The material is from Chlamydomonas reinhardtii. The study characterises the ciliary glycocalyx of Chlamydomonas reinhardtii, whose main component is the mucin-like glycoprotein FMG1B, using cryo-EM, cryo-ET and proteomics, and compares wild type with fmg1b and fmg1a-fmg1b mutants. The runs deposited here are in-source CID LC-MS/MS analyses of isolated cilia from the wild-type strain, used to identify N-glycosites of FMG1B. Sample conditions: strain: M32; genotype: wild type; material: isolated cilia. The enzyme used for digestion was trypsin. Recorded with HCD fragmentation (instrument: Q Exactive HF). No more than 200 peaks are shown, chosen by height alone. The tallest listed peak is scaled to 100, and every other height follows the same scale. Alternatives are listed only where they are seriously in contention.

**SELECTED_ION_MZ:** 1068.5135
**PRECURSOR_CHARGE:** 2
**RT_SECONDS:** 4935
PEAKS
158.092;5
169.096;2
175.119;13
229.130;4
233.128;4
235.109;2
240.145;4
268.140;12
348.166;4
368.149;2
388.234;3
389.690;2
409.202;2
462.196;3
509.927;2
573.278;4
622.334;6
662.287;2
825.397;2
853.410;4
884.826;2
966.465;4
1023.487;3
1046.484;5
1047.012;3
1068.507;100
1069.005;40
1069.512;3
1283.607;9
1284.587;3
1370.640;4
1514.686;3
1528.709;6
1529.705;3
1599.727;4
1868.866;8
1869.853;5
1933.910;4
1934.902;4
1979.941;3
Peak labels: 158.092 -> y1-NH3+; 169.096 -> internal PA; 175.119 -> y1+; 229.130 -> y2-NH3+; 235.109 -> internal AY; 240.145 -> a2+; 268.140 -> b2+; 348.166 -> b3-NH3+; 388.234 -> y4+; 462.196 -> internal PYGGS; 622.334 -> y6+; 853.410 -> b9+; 966.465 -> y10+; 1023.487 -> y11+; 1068.507 -> precursor++; 1069.005 -> precursor++ isotope; 1069.512 -> precursor++ 2nd isotope; 1283.607 -> y13+; 1370.640 -> y14+; 1514.686 -> b16+; 1528.709 -> y16+; 1529.705 -> y16+ isotope; 1599.727 -> y17+; 1868.866 -> y20+
Possible sequences:
* [Gln->pyro-Glu]-QRPATAGTSPYGGSAEAYAAAR [fairly high, 90%]
Mods: cyclisation to pyroglutamate on the N-terminus
Molecular formula: C91H138N28O32
Monoisotopic mass: 2135.0032 Da
Matched intensity: 83%
Taxon: Chlamydomonas reinhardtii
Measured neutral mass: 2135.012 Da